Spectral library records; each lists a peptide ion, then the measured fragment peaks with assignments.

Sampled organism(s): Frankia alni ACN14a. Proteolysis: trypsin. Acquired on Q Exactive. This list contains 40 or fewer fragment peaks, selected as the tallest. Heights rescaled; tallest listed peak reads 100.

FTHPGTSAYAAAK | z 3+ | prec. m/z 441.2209
110.072 45% (H immonium)
120.081 100% (F immonium)
129.066 14%
129.102 92% (y1-H2O+)
130.086 36% (y1-NH3+)
136.076 96% (Y immonium)
143.082 22% (internal AA)
147.113 62% (y1+)
171.076 21%
186.124 19%
188.104 18%
195.088 14%
197.129 16%
201.123 42% (y2-NH3+)
204.135 37%
207.112 21%
214.155 29%
216.098 15%
218.150 39% (y2+)
235.110 17%
239.114 29% (internal TH)
253.046 19%
275.171 36%
289.186 37% (y3+)
306.145 21% (internal AYA)
321.184 29%
360.224 60% (y4+)
386.182 33% (b3+)
409.218 19%
431.725 15%
438.743 76%
495.286 22%
523.286 43% (y5+)
590.316 29%
594.324 21% (y6+)
623.365 15%
641.367 56%
710.328 18% (b7-H2O+)
775.428 26%
876.482 24%
Match confidence: confident, 99%

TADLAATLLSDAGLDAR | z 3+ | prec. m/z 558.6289
120.081 32%
129.102 28%
136.076 20%
143.118 23% (internal GL-CO)
145.097 42% (a2+)
157.133 21% (internal LA-CO)
171.113 50% (internal GL)
173.092 36% (b2+)
175.119 67% (y1+)
181.097 18% (y3++)
185.129 21% (internal LA)
199.108 24%
201.123 19% (internal LS)
242.151 23% (internal AGL)
246.156 96% (y2+)
252.134 17%
255.145 25%
272.172 27%
288.118 22% (b3+)
300.156 18% (internal ADL)
361.182 21% (y3+)
399.186 25%
435.234 17%
454.228 16% (b5-H2O+)
492.257 100%
500.265 26%
503.255 20%
531.290 63% (y5+)
602.326 82% (y6+)
604.324 45%
605.337 43%
626.318 30% (b7-H2O+)
717.359 39% (y7+)
734.382 24%
739.403 18% (b8-H2O+)
804.384 95% (y8+)
846.450 23%
849.411 43%
917.483 85%
1018.535 39%
Match confidence: confident, 99%

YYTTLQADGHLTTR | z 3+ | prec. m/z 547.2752
129.102 9%
136.076 100% (Y immonium)
143.118 5%
165.069 16%
171.113 6%
171.149 11%
175.121 11% (y1+)
185.092 8% (internal TT-H2O)
187.145 8%
203.103 7% (internal TT)
212.103 5%
232.140 6%
242.150 7% (internal LQ)
276.101 16%
298.176 6%
299.139 45% (a2+)
327.132 7% (b2+)
377.215 9% (y3+)
389.184 8%
402.246 11%
490.299 9% (y4+)
490.748 7% (y9-H2O++)
491.243 15% (y9-NH3++)
501.317 7%
515.277 5%
535.772 7%
556.296 8% (y10++)
606.822 5% (y11++)
641.373 16%
684.379 18% (y6+)
705.372 23%
754.459 14%
799.405 15% (y7+)
801.412 14%
818.457 16%
870.443 27% (y8+)
981.481 6% (y9-NH3+)
998.502 15% (y9+)
1070.538 6%
1111.589 6% (y10+)
Match confidence: confident, 99%